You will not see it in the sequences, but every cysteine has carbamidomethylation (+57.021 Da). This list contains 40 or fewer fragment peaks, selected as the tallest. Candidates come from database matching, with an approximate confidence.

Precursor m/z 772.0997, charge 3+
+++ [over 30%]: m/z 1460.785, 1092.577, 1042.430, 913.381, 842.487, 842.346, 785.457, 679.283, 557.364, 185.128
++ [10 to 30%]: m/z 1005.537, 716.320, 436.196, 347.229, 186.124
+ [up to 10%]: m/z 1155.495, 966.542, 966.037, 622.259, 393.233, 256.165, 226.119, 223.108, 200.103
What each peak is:
m/z 347.229: y3
m/z 557.364: y5
m/z 785.457: y7
m/z 393.233: y7 2+
m/z 842.487: y8
m/z 1005.537: y9
m/z 1092.577: y10
m/z 1460.785: y14
m/z 966.037: y19 2+
m/z 185.128: b2
m/z 256.165: b3
m/z 186.124: int GK
m/z 200.103: int AQ
m/z 966.542: y19 2+ M+1
Call: ALAQTLAGKPTAVSYGPMPITVK (0.90)
Mods: none
Chemical formula: C105H176N26O30S
Calculated mass: 2313.2766 Da
Explained intensity: 62%
Protein match: Rubredoxin-NAD(+) reductase (alkT, Q88C69)
Protein positions: 296-318

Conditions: Organism: Pseudomonas putida KT2440. Conditions of this sample: strain: PaW85 (KT2440 isogenic); material: whole cells; genotype: wild type; medium: M9 glucose + casamino acids; time: mid-log phase. The protease used was trypsin. Data acquired on LTQ Orbitrap XL.